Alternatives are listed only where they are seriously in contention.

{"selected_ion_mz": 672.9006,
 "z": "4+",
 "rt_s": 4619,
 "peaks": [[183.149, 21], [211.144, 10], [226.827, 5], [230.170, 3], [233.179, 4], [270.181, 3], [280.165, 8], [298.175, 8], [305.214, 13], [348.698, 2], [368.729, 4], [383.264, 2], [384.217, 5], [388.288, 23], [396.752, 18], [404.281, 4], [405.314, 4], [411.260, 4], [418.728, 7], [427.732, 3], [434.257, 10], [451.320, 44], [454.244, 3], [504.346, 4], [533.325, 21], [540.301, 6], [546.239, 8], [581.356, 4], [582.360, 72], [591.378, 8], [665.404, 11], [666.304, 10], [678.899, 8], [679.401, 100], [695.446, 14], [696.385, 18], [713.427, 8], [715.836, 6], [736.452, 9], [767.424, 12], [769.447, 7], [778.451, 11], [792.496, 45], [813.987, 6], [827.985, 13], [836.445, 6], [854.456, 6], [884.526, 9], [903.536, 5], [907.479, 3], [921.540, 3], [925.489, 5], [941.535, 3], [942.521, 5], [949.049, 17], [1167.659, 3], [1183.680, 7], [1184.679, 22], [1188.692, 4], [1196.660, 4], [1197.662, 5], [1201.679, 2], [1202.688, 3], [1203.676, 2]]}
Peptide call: [TMTpro]-EVYASAK[TMTpro]PTVLEPIMK[TMTpro]
Probability: 99%
Mods: a TMTpro tag on the N-terminus, a TMTpro tag on K7 and a TMTpro tag on K16; Elemental formula: C105[13C]21H209N21[15N]6O33S; Calculated mass: 2687.5753 Da; Matched intensity: 72%; Cleavages seen: 14 of 15; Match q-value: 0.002; Protein: Elongation factor G 2 (fusA2, Q6MP77); Measured neutral mass: 2687.573 Da
Assigned peaks:
ion	m/z
y1	451.320
y2	582.360
y3	695.446
y4	792.496
y4++	396.752
y5	921.540
b1	434.257
b2	533.325
b3	696.385
b4	767.424
b5	854.456
b6	925.489
b7++	679.401
b9++	778.451
b10++	827.985
b11++	884.526
b12++	949.049
y5-H2O	903.536
b5-H2O	836.445
b6-H2O	907.479
b9-H2O++	769.447
internal PI-CO	183.149
internal PI	211.144
internal PTV-H2O	280.165
internal PTV	298.175
internal PTVL	411.260
internal AK[TMTpro]	504.346
internal PTVLE	540.301
internal SAK[TMTpro]	591.378
whole tag	305.214

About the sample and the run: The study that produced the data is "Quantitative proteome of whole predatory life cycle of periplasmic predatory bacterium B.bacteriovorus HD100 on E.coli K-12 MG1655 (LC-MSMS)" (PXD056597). Sampled organism(s): Bdellovibrio bacteriovorus HD100. Sample details: strain: HD100 and K-12 MG1655; material: cell pellet; genotype: wild type; medium: Ca/HEPES buffer. Enzymatic digestion was performed using trypsin. Data acquired on Orbitrap Fusion Lumos.